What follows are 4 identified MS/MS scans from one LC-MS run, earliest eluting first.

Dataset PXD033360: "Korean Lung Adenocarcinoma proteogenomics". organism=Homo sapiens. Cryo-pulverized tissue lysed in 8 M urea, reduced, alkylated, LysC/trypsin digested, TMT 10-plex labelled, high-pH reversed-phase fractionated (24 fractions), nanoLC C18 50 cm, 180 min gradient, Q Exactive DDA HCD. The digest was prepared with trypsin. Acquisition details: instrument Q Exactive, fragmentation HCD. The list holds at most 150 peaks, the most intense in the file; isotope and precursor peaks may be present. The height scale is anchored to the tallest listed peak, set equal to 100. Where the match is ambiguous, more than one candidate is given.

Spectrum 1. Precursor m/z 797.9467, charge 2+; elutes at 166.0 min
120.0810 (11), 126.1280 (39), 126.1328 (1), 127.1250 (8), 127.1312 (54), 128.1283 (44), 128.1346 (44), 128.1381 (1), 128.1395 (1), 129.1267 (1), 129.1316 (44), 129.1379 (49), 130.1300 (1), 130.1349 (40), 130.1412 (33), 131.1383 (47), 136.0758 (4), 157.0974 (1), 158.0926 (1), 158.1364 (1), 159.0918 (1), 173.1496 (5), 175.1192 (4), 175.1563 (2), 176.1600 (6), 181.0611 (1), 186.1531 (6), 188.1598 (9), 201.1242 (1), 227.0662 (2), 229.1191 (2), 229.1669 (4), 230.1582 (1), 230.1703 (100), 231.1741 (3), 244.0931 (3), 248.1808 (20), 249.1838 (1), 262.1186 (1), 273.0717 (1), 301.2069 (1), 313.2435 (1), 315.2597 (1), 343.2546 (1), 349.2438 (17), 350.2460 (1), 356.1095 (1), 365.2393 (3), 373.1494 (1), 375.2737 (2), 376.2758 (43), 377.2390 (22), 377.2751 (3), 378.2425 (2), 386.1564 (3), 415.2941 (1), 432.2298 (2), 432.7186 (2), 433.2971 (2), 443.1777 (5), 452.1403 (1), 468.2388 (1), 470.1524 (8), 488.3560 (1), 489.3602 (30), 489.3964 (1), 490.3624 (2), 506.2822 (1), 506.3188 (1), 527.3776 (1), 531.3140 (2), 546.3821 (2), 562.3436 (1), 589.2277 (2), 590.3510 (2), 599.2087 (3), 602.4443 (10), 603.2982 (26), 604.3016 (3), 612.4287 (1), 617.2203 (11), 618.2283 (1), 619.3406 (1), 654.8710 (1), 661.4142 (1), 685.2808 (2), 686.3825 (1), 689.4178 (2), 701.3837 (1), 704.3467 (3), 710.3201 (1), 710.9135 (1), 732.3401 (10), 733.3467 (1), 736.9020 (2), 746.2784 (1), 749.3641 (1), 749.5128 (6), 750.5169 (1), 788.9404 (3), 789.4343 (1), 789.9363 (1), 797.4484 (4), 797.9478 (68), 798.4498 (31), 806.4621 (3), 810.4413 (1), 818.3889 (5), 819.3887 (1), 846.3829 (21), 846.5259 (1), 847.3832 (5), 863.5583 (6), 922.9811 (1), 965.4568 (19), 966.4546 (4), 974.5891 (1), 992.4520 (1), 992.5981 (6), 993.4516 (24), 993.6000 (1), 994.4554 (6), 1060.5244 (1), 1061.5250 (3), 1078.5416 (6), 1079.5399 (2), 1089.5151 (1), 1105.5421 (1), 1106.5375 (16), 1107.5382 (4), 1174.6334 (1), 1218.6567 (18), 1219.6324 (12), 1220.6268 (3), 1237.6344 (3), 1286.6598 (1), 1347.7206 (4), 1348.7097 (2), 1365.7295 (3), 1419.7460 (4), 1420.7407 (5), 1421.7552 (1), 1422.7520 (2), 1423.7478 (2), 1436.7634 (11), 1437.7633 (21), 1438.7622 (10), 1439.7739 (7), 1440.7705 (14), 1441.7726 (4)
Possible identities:
- (+229.16)-FED(-18.01)ENFILK(+229.16): 0.90
Calculated mass: 1593.8808 Da; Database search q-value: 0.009; Residues the ladder does not order: none
Assigned peaks:
* 120.0810 = imm F
* 126.1280 = tag reporter
* 126.1328 = tag reporter
* 127.1250 = tag reporter
* 127.1312 = tag reporter
* 128.1283 = tag reporter
* 128.1346 = tag reporter
* 128.1381 = tag reporter
* 128.1395 = tag reporter
* 129.1267 = tag reporter
* 129.1316 = tag reporter
* 129.1379 = tag reporter
* 130.1300 = tag reporter
* 130.1349 = tag reporter
* 130.1412 = tag reporter
* 131.1383 = tag reporter
* 227.0662 = internal ED(-18.01)
* 230.1703 = whole tag
* 231.1741 = whole tag M+1
* 244.0931 = internal EN
* 262.1186 = internal NF
* 349.2438 = a1
* 350.2460 = a1 M+1
* 356.1095 = internal ED(-18.01)E
* 376.2758 = y1
* 377.2390 = b1
* 378.2425 = b1 M+1
* 470.1524 = internal ED(-18.01)EN
* 489.3602 = y2
* 490.3624 = y2 M+1
* 506.2822 = b2
* 602.4443 = y3
* 603.2982 = b3
* 604.3016 = b3 M+1
* 704.3467 = a4
* 732.3401 = b4
* 733.3467 = b4 M+1
* 749.5128 = y4
* 750.5169 = y4 M+1
* 788.9404 = prec-18^2
* 797.9478 = prec^2
* 798.4498 = prec^2 M+1
* 818.3889 = a5
* 819.3887 = a5 M+1
* 846.3829 = b5
* 846.5259 = y5-17
* 847.3832 = b5 M+1
* 863.5583 = y5
* 965.4568 = a6
* 966.4546 = a6 M+1
* 974.5891 = y6-18
* 992.5981 = y6
* 993.4516 = b6
* 993.6000 = y6 M+1
* 994.4554 = b6 M+1
* 1078.5416 = a7
* 1079.5399 = a7 M+1
* 1089.5151 = b7-17
* 1106.5375 = b7
* 1107.5382 = b7 M+1
* 1218.6567 = y8

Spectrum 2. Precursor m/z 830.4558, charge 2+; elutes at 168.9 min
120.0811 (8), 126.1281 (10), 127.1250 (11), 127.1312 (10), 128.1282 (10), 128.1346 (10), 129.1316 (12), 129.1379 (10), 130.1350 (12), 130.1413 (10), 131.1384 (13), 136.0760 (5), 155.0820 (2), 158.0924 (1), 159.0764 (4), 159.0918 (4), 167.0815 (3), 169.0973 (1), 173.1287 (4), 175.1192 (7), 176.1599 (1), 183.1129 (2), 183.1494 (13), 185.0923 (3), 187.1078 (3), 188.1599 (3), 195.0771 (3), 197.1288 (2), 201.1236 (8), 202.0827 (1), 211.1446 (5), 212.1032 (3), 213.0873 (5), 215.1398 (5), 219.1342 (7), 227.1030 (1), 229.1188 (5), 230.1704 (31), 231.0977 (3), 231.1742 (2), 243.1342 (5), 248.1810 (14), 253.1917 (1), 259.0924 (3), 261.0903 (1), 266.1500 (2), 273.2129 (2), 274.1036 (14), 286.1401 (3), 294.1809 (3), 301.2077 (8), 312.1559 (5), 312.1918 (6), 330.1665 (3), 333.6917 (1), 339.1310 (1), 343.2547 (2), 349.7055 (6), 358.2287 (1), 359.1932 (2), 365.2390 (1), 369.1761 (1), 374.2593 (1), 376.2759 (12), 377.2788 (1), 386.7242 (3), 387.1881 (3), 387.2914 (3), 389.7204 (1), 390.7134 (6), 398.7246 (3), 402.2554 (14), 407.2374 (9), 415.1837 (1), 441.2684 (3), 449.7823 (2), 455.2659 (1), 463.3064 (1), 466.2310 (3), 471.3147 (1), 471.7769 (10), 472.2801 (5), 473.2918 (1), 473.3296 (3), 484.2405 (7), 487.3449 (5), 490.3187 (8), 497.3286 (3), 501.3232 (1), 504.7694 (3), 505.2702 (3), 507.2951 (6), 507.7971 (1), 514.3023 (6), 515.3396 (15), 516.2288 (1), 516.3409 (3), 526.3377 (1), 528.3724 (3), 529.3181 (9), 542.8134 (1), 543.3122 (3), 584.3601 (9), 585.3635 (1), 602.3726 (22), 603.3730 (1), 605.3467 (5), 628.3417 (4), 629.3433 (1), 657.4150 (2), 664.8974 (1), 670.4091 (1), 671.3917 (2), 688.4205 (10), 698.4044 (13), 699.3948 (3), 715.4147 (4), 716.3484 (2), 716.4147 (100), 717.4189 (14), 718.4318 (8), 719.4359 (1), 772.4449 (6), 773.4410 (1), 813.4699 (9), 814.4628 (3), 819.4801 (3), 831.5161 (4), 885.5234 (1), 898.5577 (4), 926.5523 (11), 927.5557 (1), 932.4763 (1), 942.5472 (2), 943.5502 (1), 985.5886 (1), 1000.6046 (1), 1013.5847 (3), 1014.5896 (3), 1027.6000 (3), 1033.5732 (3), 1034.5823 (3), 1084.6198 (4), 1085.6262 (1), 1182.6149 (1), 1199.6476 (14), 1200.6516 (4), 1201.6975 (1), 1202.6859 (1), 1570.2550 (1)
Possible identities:
- (+229.16)-ATISNPITGDLETV: 0.99
Calculated mass: 1658.8930 Da; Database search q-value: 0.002; Residues the ladder does not order: L11-E12, T13-V14
Assigned peaks:
* 126.1281 = tag reporter
* 127.1250 = tag reporter
* 127.1312 = tag reporter
* 128.1282 = tag reporter
* 128.1346 = tag reporter
* 129.1316 = tag reporter
* 129.1379 = tag reporter
* 130.1350 = tag reporter
* 130.1413 = tag reporter
* 131.1384 = tag reporter
* 159.0764 = internal TG
* 183.1494 = internal PI-28
* 197.1288 = internal TI-18
* 201.1236 = y2-18
* 202.0827 = internal SN
* 211.1446 = internal PI
* 212.1032 = internal NP
* 213.0873 = internal ET-18
* 215.1398 = internal TI
* 219.1342 = y2
* 229.1188 = internal DL
* 230.1704 = whole tag
* 231.0977 = internal ET
* 231.1742 = whole tag M+1
* 243.1342 = internal LE
* 273.2129 = a1
* 274.1036 = internal TGD
* 286.1401 = internal GDL
* 294.1809 = internal PIT-18
* 301.2077 = b1
* 312.1918 = internal PIT
* 330.1665 = y3-18
* 374.2593 = a2
* 387.1881 = internal ITGD
* 402.2554 = b2
* 415.1837 = internal GDLE
* 484.2405 = internal PITGD
* 487.3449 = a3
* 497.3286 = b3-18
* 515.3396 = b3
* 516.3409 = b3 M+1
* 584.3601 = b4-18
* 585.3635 = b4-18 M+1
* 602.3726 = b4
* 603.3730 = b4 M+1
* 688.4205 = a5
* 698.4044 = b5-18
* 699.3948 = b5-17
* 716.3484 = y7-18
* 716.4147 = b5
* 717.4189 = b5 M+1
* 813.4699 = b6
* 898.5577 = a7
* 926.5523 = b7
* 927.5557 = b7 M+1
* 1027.6000 = b8
* 1084.6198 = b9
* 1085.6262 = b9 M+1
* 1182.6149 = b10-17
* 1199.6476 = b10
* 1200.6516 = b10 M+1

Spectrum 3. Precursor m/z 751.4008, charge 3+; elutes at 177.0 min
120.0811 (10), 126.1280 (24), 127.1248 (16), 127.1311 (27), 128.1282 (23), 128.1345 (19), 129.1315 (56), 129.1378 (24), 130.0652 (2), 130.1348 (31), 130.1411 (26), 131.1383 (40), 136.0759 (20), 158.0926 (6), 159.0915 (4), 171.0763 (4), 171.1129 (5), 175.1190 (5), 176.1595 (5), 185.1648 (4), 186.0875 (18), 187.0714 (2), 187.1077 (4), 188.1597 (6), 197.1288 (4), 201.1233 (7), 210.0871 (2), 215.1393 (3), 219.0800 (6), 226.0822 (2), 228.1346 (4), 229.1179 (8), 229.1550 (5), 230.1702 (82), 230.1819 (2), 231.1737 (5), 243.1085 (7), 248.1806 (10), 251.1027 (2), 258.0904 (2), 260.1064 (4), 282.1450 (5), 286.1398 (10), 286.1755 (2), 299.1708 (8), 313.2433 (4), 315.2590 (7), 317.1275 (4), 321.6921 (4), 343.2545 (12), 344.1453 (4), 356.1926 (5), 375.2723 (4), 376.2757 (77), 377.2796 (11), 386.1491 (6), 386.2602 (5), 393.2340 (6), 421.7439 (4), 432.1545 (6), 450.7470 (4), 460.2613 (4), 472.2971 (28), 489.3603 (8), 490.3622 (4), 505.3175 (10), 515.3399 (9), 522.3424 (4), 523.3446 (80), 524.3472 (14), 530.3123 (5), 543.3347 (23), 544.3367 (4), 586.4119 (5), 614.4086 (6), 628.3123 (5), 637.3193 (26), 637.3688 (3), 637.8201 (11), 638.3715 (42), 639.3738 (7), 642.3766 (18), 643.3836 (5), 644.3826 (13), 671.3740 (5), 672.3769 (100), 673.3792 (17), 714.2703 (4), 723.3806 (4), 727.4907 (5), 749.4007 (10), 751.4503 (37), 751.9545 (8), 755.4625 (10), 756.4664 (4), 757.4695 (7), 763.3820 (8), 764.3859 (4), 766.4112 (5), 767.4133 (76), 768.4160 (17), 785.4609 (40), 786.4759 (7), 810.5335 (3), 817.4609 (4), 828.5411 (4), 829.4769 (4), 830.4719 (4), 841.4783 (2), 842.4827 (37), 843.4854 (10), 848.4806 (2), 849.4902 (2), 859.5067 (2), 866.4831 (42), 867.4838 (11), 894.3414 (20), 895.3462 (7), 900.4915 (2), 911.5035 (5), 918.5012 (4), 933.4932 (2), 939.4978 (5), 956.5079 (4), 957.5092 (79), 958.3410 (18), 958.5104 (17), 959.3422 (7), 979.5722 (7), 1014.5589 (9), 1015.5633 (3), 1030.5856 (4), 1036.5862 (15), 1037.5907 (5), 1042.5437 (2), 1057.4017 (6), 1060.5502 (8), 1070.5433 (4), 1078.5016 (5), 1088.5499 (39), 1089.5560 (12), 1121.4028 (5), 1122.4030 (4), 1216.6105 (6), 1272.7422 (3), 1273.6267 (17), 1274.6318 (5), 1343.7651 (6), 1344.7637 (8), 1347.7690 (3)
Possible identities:
- (+229.16)-LEAELGN(+0.98)MQGLVEDFK(+229.16): 0.99
Calculated mass: 2251.1812 Da; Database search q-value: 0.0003; Residues the ladder does not order: none
Assigned peaks:
* 120.0811 = imm F
* 126.1280 = tag reporter
* 127.1248 = tag reporter
* 127.1311 = tag reporter
* 128.1282 = tag reporter
* 128.1345 = tag reporter
* 129.1315 = tag reporter
* 129.1378 = tag reporter
* 130.1348 = tag reporter
* 130.1411 = tag reporter
* 131.1383 = tag reporter
* 158.0926 = internal QG-28
* 171.1129 = internal LG
* 186.0875 = internal QG
* 201.1233 = internal VE-28
* 229.1179 = internal VE
* 230.1702 = whole tag
* 231.1737 = whole tag M+1
* 260.1064 = internal MQ
* 286.1398 = internal LGN(+0.98)
* 299.1708 = internal QGL
* 315.2590 = a1
* 317.1275 = internal MQG
* 343.2545 = b1
* 344.1453 = internal VED
* 376.2757 = y1
* 377.2796 = y1 M+1
* 432.1545 = internal GN(+0.98)MQ
* 472.2971 = b2
* 515.3399 = a3
* 523.3446 = y2
* 524.3472 = y2 M+1
* 543.3347 = b3
* 544.3367 = b3 M+1
* 637.3193 = y15^3
* 638.3715 = y3
* 639.3738 = y3 M+1
* 644.3826 = a4
* 672.3769 = b4
* 673.3792 = b4 M+1
* 749.4007 = y4-18
* 757.4695 = a5
* 767.4133 = y4
* 768.4160 = y4 M+1
* 785.4609 = b5
* 842.4827 = b6
* 843.4854 = b6 M+1
* 866.4831 = y5
* 867.4838 = y5 M+1
* 939.4978 = b7-18
* 957.5092 = b7
* 958.5104 = b7 M+1
* 979.5722 = y6
* 1036.5862 = y7
* 1037.5907 = y7 M+1
* 1060.5502 = a8
* 1070.5433 = b8-18
* 1088.5499 = b8
* 1089.5560 = b8 M+1
* 1216.6105 = b9
* 1273.6267 = b10
* 1274.6318 = b10 M+1

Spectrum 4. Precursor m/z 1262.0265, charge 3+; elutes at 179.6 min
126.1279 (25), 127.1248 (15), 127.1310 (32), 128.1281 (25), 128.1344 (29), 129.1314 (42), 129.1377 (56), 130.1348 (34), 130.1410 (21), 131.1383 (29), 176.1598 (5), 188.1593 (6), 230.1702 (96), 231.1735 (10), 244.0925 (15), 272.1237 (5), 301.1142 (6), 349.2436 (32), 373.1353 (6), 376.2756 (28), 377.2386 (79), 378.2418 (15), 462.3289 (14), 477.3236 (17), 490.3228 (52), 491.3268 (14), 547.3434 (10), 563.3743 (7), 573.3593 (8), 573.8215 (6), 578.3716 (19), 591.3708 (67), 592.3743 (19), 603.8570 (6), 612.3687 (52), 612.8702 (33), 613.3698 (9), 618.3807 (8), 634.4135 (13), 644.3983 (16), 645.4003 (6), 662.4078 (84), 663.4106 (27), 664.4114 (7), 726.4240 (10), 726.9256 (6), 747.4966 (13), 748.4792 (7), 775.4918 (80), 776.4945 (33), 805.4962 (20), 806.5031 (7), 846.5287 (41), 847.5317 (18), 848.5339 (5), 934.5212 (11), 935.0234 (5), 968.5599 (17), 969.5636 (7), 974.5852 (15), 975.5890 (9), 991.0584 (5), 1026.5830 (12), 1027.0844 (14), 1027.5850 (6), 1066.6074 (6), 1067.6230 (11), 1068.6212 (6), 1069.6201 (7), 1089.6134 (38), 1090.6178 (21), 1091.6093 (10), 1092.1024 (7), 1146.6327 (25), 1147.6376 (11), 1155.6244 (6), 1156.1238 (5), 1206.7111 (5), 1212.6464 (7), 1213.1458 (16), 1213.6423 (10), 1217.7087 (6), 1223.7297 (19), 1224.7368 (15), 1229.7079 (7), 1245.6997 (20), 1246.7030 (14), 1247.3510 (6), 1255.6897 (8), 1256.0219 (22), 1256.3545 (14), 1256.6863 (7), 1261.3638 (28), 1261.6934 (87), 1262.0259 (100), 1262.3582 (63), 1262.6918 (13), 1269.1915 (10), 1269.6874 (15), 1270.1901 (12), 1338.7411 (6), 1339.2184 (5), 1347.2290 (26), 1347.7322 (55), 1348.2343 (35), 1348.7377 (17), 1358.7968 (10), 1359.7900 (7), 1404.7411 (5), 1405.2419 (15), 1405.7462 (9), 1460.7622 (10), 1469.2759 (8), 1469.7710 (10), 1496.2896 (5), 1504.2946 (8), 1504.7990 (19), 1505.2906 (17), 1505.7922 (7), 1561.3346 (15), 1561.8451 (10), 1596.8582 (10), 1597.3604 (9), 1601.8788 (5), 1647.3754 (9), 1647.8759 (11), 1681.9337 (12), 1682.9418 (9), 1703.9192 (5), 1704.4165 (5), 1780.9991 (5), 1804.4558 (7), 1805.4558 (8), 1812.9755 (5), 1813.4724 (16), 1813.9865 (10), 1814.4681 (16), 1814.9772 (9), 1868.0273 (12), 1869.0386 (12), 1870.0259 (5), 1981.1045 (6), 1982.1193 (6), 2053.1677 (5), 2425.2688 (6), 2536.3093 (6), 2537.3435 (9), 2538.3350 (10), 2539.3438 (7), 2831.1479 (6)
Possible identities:
- (+229.16)-FLTALAQDGVINEEALSVTELDRVYGGLTTK(+229.16) with an M+2 precursor: 0.99
Calculated mass: 3781.0555 Da; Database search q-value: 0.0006; Residues the ladder does not order: T19-E20, G27-L28
Assigned peaks:
* 126.1279 = tag reporter
* 127.1248 = tag reporter
* 127.1310 = tag reporter
* 128.1281 = tag reporter
* 128.1344 = tag reporter
* 129.1314 = tag reporter
* 129.1377 = tag reporter
* 130.1348 = tag reporter
* 130.1410 = tag reporter
* 131.1383 = tag reporter
* 230.1702 = whole tag
* 231.1735 = whole tag M+1
* 244.0925 = internal QD
* 272.1237 = internal DGV
* 301.1142 = internal QDG
* 349.2436 = a1
* 373.1353 = internal NEE
* 376.2756 = y1
* 377.2386 = b1
* 378.2418 = b1 M+1
* 462.3289 = a2
* 477.3236 = y2
* 490.3228 = b2
* 491.3268 = b2 M+1
* 563.3743 = a3
* 573.3593 = b3-18
* 578.3716 = y3
* 591.3708 = b3
* 592.3743 = b3 M+1
* 603.8570 = y9-17^2
* 612.3687 = y9^2
* 612.8702 = y9^2 M+1
* 613.3698 = y9^2 M+2
* 634.4135 = a4
* 644.3983 = b4-18
* 645.4003 = b4-18 M+1
* 662.4078 = b4
* 663.4106 = b4 M+1
* 664.4114 = b4 M+2
* 726.4240 = y11^2
* 726.9256 = y11^2 M+1
* 747.4966 = a5
* 748.4792 = y5
* 775.4918 = b5
* 776.4945 = b5 M+1
* 805.4962 = y6
* 806.5031 = y6 M+1
* 846.5287 = b6
* 847.5317 = b6 M+1
* 848.5339 = b6 M+2
* 934.5212 = y15^2
* 935.0234 = y15^2 M+1
* 968.5599 = y7
* 969.5636 = y7 M+1
* 974.5852 = b7
* 975.5890 = b7 M+1
* 991.0584 = y16^2
* 1026.5830 = y17^2
* 1027.0844 = y17^2 M+1
* 1027.5850 = y17^2 M+2
* 1067.6230 = y8
* 1068.6212 = y8 M+1
* 1069.6201 = y8 M+2
* 1089.6134 = b8
* 1090.6178 = b8 M+1
* 1146.6327 = b9
* 1147.6376 = b9 M+1
* 1155.6244 = y19^2
* 1156.1238 = y19^2 M+1
* 1206.7111 = y9-17
* 1212.6464 = y20^2
* 1213.1458 = y20^2 M+1
* 1213.6423 = y20^2 M+2
* 1217.7087 = a10
* 1223.7297 = y9
* 1224.7368 = y9 M+1
* 1245.6997 = b10
* 1246.7030 = b10 M+1
* 1255.6897 = prec-17^3
* 1256.0219 = prec-17^3 M+1
* 1256.3545 = prec-17^3 M+2
* 1256.6863 = prec-17^3 M+3
* 1261.3638 = prec^3
* 1261.6934 = prec^3 M+1
* 1262.0259 = prec^3 M+2
* 1262.3582 = prec^3 M+3
* 1269.1915 = y21^2
* 1269.6874 = y21^2 M+1
* 1270.1901 = y21^2 M+2
* 1338.7411 = y10
* 1347.2290 = y23^2
* 1347.7322 = y23^2 M+1
* 1348.2343 = y23^2 M+2
* 1348.7377 = y23^2 M+3
* 1358.7968 = b11
* 1359.7900 = b11 M+1
* 1404.7411 = y24^2
* 1405.2419 = y24^2 M+1
* 1405.7462 = y24^2 M+2
* 1504.2946 = y26^2
* 1504.7990 = y26^2 M+1
* 1505.2906 = y26^2 M+2
* 1505.7922 = y26^2 M+3
* 1601.8788 = b13
* 1681.9337 = y13
* 1682.9418 = y13 M+1
* 1703.9192 = b30^2
* 1704.4165 = b30^2 M+1
* 1780.9991 = y14
* 1868.0273 = y15
* 1869.0386 = y15 M+1
* 1981.1045 = y16
* 1982.1193 = y16 M+1
* 2537.3435 = y21
* 2538.3350 = y21 M+1
* 2539.3438 = y21 M+2